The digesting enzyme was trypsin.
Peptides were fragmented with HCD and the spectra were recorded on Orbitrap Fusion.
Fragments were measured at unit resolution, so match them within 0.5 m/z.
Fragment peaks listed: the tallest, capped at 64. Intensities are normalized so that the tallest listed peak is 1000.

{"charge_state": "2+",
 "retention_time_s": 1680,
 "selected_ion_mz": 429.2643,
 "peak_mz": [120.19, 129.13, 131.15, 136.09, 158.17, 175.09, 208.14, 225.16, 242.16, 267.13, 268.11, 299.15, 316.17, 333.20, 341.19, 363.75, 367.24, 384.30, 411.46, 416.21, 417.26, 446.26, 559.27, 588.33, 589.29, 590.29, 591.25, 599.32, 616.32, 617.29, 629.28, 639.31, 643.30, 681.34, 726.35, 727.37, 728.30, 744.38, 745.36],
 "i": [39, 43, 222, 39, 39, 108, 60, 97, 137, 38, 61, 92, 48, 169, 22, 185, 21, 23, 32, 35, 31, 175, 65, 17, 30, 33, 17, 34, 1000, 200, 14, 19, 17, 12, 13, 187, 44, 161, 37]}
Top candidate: LQGLLGTR - 99%
Backbone bonds with an ion: 6 of 7
What each peak is: 616.32 -> y6 | 617.29 -> y6 M+1 | 727.37 -> y7-NH3 | 363.75 -> y7-H2O^2 | 446.26 -> y4 | 333.20 -> y3 | 744.38 -> y7 | 242.16 -> b2 | 175.09 -> y1 | 225.16 -> b2-NH3 | 299.15 -> b3 | 559.27 -> y5 | 316.17 -> y3-NH3 | 728.30 -> y7-NH3 M+1 | 745.36 -> y7 M+1 | 599.32 -> y6-NH3 | 384.30 -> a4